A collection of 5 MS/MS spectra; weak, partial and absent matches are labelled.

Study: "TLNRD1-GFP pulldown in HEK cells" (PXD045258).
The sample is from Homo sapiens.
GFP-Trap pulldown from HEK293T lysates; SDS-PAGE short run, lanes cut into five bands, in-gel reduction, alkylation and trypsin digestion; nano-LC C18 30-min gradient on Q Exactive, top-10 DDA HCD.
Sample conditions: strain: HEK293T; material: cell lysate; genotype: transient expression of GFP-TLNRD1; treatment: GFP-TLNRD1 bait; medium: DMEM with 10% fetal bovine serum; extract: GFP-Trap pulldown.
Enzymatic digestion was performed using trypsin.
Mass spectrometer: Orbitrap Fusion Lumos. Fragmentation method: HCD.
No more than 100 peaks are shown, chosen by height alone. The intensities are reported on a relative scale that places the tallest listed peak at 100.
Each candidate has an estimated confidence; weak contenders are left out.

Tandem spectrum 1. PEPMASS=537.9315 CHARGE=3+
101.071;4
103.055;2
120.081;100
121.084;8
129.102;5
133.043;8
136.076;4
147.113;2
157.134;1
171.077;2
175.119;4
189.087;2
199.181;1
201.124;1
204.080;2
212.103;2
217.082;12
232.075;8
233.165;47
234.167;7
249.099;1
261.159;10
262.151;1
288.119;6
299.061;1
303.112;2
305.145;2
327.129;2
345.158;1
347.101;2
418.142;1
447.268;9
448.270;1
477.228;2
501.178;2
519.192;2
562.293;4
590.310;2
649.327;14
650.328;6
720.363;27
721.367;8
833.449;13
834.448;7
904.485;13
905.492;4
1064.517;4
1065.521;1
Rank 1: FLTDAC[+57.0215]ALASDK[+57.0215]SR, probability 75%; alternatively another sequence or form, probability 25%
Observed mass: 1610.773 Da
What each peak is: immonium F at 120.081 | immonium F iso1 at 121.084 | immonium C(cam) at 133.043 | y1 at 175.119 | int TD-CO at 189.087 | int AC[+57.0215]-CO at 204.080 | int TD at 217.082 | int AC[+57.0215] at 232.075 | a2 at 233.165 | a2 iso1 at 234.167 | b2 at 261.159 | y2 at 262.151 | int TDA at 288.119 | int AC[+57.0215]A at 303.112 | int C[+57.0215]AL at 345.158 | int DAC[+57.0215] at 347.101 | int DAC[+57.0215]A at 418.142 | y3 at 447.268 | y3 iso1 at 448.270 | y4 at 562.293 | y5 at 649.327 | y5 iso1 at 650.328 | y6 at 720.363 | y6 iso1 at 721.367 | y7 at 833.449 | y7 iso1 at 834.448 | y8 at 904.485 | y8 iso1 at 905.492 | y9 at 1064.517 | y9 iso1 at 1065.521

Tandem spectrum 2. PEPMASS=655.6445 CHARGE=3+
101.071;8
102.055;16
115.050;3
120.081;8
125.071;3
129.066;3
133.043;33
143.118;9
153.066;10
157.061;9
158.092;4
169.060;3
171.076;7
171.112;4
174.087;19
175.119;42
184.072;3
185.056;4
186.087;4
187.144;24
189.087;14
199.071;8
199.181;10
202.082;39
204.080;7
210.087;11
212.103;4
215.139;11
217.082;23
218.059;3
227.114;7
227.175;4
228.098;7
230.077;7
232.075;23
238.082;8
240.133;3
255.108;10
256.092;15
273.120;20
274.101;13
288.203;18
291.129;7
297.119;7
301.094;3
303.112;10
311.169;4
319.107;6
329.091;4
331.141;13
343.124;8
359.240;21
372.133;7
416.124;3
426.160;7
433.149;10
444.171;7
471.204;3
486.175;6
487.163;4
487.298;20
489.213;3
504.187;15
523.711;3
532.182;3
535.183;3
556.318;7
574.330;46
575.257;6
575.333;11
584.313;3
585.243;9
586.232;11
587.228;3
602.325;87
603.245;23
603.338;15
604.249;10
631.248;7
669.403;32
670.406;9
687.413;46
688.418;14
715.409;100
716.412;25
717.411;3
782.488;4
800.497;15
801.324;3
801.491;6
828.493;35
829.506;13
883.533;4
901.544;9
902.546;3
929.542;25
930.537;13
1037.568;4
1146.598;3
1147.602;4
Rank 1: NSAC[+57.0215]AVSEGC[+57.0215]T[+27.9949]LLSQALR, probability 45%; alternatively NSAC[+57.0215]AVSEGC[+57.0215]TLLS[+27.9949]QALR, probability 30%; alternatively NSAC[+57.0215]AVS[+27.9949]EGC[+57.0215]TLLSQALR, probability 5%; alternatively another sequence or form, probability 20%
Positional isomers that this scan does not fully resolve.
Protein match: Talin rod domain-containing protein 1 (TLNRD1, Q9H1K6) | Observed mass: 1963.912 Da
What each peak is for the leading candidate: immonium Q at 101.071 | immonium E at 102.055 | immonium C(cam) at 133.043 | int AV-CO at 143.118 | y1-NH3 at 158.092 | int AV at 171.112 | a2 at 174.087 | y1 at 175.119 | b2-H2O at 184.072 | b2-NH3 at 185.056 | int SE-CO at 189.087 | int SE-H2O at 199.071 | int LL-CO at 199.181 | b2 at 202.082 | int AC[+57.0215]-CO at 204.080 | int SE at 217.082 | int GC[+57.0215] at 218.059 | int LL at 227.175 | int AC[+57.0215] at 232.075 | b3-H2O at 255.108 | b3-NH3 at 256.092 | b3 at 273.120 | int SEG at 274.101 | y2 at 288.203 | int SAC[+57.0215]-H2O at 301.094 | int AC[+57.0215]A at 303.112 | int SAC[+57.0215] at 319.107 | int C[+57.0215]AV at 331.141 | y3 at 359.240 | b4-NH3 at 416.124 | b4 at 433.149 | b5-H2O at 486.175 | b5-NH3 at 487.163 | y4 at 487.298 | b5 at 504.187 | y5-H2O at 556.318 | y5 at 574.330 | y5 iso1 at 575.333 | b6-H2O at 585.243 | b6-NH3 at 586.232 | y6-H2O at 669.403 | y6-H2O iso1 at 670.406 | y6 at 687.413 | y6 iso1 at 688.418 | y7-H2O at 782.488 | y7 at 800.497 | b8-H2O at 801.324 | y8 at 929.542 | y8 iso1 at 930.537 | y10 at 1146.598 | y10 iso1 at 1147.602

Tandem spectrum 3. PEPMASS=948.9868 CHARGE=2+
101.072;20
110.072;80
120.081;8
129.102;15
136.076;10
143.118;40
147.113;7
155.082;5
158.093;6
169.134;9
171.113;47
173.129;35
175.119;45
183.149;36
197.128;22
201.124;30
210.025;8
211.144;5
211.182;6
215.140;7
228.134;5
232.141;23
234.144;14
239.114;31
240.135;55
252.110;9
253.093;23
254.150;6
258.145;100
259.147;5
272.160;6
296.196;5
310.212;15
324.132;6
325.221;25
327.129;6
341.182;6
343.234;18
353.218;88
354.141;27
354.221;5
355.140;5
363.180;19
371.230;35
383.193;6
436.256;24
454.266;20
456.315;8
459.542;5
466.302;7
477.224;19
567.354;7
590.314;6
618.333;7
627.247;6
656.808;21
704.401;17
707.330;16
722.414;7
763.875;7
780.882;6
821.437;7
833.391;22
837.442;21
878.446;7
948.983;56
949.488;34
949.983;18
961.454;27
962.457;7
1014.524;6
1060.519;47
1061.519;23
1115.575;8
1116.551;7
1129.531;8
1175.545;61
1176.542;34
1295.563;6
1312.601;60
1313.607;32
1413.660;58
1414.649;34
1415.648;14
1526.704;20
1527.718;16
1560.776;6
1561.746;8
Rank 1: GLSILTHDVQS[+27.9949]QLNMGR, probability 85%; alternatively another sequence or form, probability 15%
Calculated mass: 1895.9523 Da | Bond coverage: 14 of 16 | Protein match: Talin rod domain-containing protein 1 (TLNRD1, Q9H1K6) | Observed mass: 1895.959 Da | Stretches of unproven order: G1-L2, S11-Q12
What each peak is: immonium Q at 101.072 | immonium H at 110.072 | a2 at 143.118 | y1-NH3 at 158.093 | b2 at 171.113 | int LS-CO at 173.129 | y1 at 175.119 | int LT-H2O at 197.128 | int LS at 201.124 | int LT at 215.140 | int VQ at 228.134 | y2 at 232.141 | int TH at 239.114 | b3-H2O at 240.135 | int HD at 253.093 | b3 at 258.145 | b3 iso1 at 259.147 | a4 at 343.234 | b4-H2O at 353.218 | int THD at 354.141 | b4-H2O iso1 at 354.221 | y3 at 363.180 | b4 at 371.230 | b5-H2O at 466.302 | y4 at 477.224 | b6-H2O at 567.354 | y5 at 590.314 | y11^2 at 656.808 | b7-H2O at 704.401 | y12^2 at 707.330 | b7 at 722.414 | y13^2 at 763.875 | y7 at 833.391 | b8 at 837.442 | parent^2 at 948.983 | parent^2 iso1 at 949.488 | parent^2 iso2 at 949.983 | y8 at 961.454 | y8 iso1 at 962.457 | y9 at 1060.519 | y9 iso1 at 1061.519 | y10 at 1175.545 | y10 iso1 at 1176.542 | y11 at 1312.601 | y11 iso1 at 1313.607 | y12 at 1413.660

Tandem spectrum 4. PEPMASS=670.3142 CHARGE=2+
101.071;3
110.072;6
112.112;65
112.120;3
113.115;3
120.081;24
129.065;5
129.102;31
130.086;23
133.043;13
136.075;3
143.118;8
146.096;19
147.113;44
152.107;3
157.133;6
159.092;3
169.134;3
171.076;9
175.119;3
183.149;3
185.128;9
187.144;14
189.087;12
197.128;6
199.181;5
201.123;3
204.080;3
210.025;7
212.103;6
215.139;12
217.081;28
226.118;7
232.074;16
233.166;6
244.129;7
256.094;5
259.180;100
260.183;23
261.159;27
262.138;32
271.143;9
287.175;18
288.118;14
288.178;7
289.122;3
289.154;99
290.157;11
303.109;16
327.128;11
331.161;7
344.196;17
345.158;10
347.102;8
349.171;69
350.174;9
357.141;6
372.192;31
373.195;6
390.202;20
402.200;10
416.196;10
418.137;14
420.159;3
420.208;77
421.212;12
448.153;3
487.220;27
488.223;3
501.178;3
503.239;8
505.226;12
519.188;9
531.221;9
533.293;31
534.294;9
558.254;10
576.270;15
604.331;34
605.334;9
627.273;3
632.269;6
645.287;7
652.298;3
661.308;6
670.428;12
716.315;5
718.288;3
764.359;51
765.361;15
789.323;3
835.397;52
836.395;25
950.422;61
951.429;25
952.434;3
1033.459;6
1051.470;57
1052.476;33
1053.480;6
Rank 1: [+27.9949]-FLTDAC[+57.0215]ALASDK, probability 75%; alternatively another sequence or form, probability 25%
Observed mass: 1338.614 Da
What each peak is: immonium F at 120.081 | y1-H2O at 129.102 | y1-NH3 at 130.086 | immonium C(cam) at 133.043 | y1 at 147.113 | int AL-CO at 157.133 | int AL at 185.128 | int LT-CO at 187.144 | int TD-CO at 189.087 | int LT-H2O at 197.128 | int AC[+57.0215]-CO at 204.080 | int LT at 215.139 | int TD at 217.081 | int AC[+57.0215] at 232.074 | y2-H2O at 244.129 | a2 at 261.159 | y2 at 262.138 | b2-H2O at 271.143 | int TDA at 288.118 | int TDA iso1 at 289.122 | b2 at 289.154 | b2 iso1 at 290.157 | int AC[+57.0215]A at 303.109 | y3-H2O at 331.161 | int C[+57.0215]AL at 345.158 | int DAC[+57.0215] at 347.102 | y3 at 349.171 | y3 iso1 at 350.174 | b3-H2O at 372.192 | b3-H2O iso1 at 373.195 | b3 at 390.202 | y4-H2O at 402.200 | int AC[+57.0215]AL at 416.196 | int DAC[+57.0215]A at 418.137 | y4 at 420.208 | y4 iso1 at 421.212 | int TDAC[+57.0215] at 448.153 | b4-H2O at 487.220 | b4-H2O iso1 at 488.223 | b4 at 505.226 | y5 at 533.293 | y5 iso1 at 534.294 | b5-H2O at 558.254 | b5 at 576.270 | y6 at 604.331 | y6 iso1 at 605.334 | parent-H2O^2 at 661.308 | b6-H2O at 718.288 | y7 at 764.359 | y7 iso1 at 765.361 | b7-H2O at 789.323 | y8 at 835.397 | y8 iso1 at 836.395 | y9 at 950.422 | y9 iso1 at 951.429 | y9 iso2 at 952.434 | y10-H2O at 1033.459 | y10 at 1051.470 | y10 iso1 at 1052.476 | y10 iso2 at 1053.480

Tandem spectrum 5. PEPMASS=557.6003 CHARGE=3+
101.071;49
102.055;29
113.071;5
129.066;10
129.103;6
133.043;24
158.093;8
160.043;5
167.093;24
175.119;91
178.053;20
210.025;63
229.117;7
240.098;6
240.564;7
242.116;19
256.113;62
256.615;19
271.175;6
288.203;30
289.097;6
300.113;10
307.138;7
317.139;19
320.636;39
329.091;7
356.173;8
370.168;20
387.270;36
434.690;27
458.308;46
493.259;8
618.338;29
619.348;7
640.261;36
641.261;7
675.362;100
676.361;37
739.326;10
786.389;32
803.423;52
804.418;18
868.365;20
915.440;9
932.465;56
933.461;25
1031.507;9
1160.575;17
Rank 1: C[+57.0215]RH[+57.0215]EVEQGC[+57.0215]AVLR, probability 90%
Calculated mass: 1669.7777 Da | Bond coverage: 11 of 12 | Protein match: Talin rod domain-containing protein 1 (TLNRD1, Q9H1K6) | Observed mass: 1669.779 Da | Stretches of unproven order: C1-R2
What each peak is: immonium Q at 101.071 | immonium E at 102.055 | a1 at 133.043 | y1-NH3 at 158.093 | y1 at 175.119 | int EV at 229.117 | b3^2 at 256.113 | b3^2 iso1 at 256.615 | y2-NH3 at 271.175 | y2 at 288.203 | int GC[+57.0215]A at 289.097 | b2-NH3 at 300.113 | b2 at 317.139 | b4^2 at 320.636 | b5^2 at 370.168 | y3 at 387.270 | b6^2 at 434.690 | y4 at 458.308 | y5 at 618.338 | b4 at 640.261 | b4 iso1 at 641.261 | y6 at 675.362 | y6 iso1 at 676.361 | b5 at 739.326 | y7-NH3 at 786.389 | y7 at 803.423 | b6 at 868.365 | y8-NH3 at 915.440 | y8 at 932.465 | y8 iso1 at 933.461 | y10 at 1160.575